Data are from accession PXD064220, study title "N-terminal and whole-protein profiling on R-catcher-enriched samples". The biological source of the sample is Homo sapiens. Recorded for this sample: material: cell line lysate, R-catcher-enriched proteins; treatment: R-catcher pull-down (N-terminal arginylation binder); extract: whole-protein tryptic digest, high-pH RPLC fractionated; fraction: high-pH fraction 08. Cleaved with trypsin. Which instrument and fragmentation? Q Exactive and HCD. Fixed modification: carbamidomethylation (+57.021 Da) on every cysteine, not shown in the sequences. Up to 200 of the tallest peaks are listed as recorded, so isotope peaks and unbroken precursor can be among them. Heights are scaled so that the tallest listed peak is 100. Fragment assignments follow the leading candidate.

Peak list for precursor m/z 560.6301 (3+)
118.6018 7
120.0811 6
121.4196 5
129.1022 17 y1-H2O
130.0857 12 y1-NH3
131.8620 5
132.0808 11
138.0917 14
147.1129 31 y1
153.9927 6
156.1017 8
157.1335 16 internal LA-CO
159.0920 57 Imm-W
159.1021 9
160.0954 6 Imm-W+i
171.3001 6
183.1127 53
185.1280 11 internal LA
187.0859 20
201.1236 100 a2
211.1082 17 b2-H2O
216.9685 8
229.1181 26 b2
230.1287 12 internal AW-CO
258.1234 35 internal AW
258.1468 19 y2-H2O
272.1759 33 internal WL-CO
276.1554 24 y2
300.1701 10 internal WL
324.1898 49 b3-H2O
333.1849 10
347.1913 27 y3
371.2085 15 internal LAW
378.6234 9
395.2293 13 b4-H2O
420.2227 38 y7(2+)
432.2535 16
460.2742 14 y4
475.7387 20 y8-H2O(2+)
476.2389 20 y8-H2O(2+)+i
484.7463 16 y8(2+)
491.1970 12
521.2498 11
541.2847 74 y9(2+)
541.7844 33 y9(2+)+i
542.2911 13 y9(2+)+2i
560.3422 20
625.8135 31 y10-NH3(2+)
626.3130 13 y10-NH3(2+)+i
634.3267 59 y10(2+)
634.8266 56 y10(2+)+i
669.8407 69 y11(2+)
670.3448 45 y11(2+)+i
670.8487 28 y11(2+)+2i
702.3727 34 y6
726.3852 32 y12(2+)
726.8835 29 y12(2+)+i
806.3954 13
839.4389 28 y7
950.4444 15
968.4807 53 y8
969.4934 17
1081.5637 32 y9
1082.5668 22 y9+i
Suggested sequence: EVLAWLEHNQLAEK
Confidence: firm
Formula: C76H118N20O23; Monoisotopic mass: 1678.8679 Da; Source protein: Heat shock 70 kDa protein 6 (HSPA6, P17066); Protein's organism: Homo sapiens; Observed mass: 1678.868 Da; Stretches of unproven order: E1-V2, N9-Q10